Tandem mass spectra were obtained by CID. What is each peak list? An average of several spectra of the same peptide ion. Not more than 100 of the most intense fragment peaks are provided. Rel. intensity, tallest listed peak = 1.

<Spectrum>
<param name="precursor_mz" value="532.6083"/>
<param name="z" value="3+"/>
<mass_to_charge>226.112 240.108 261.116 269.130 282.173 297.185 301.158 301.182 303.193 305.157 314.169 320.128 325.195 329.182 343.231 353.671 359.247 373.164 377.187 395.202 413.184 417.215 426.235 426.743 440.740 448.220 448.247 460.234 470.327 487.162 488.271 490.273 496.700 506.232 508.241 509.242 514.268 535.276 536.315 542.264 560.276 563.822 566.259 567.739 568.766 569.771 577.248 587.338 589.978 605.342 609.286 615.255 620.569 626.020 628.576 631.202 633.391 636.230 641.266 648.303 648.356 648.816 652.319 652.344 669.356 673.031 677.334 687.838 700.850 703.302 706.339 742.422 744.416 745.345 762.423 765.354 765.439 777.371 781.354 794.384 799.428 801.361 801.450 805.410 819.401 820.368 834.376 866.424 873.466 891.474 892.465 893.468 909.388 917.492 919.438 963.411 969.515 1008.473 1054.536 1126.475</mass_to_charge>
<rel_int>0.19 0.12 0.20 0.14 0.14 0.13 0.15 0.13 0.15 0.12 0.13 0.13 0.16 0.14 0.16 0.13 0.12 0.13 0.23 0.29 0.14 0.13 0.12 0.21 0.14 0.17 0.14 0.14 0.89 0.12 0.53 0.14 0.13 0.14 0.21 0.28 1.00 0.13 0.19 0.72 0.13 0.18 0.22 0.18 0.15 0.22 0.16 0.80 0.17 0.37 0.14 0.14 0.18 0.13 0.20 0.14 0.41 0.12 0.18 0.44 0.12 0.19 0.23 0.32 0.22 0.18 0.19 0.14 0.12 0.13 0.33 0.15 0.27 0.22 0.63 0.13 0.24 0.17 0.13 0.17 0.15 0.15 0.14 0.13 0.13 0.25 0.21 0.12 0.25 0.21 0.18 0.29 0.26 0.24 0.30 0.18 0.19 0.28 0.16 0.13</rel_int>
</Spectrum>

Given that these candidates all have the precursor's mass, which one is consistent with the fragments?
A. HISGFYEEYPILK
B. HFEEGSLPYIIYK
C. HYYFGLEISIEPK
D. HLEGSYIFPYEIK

A, HISGFYEEYPILK. Matched fragment ions of the b and y series: 10 for A, 0 for B, 2 for C and 0 for D.

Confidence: 99%
Identified fragments:
470.33	y4
633.39	y5
762.42	y6
891.47	y7
1054.54	y8
395.20	b4
542.26	b5
834.38	b7
963.41	b8
1126.48	b9
744.42	y6-H2O
873.47	y7-H2O
377.19	b4-H2O
514.27	a5
892.47	y7 M+1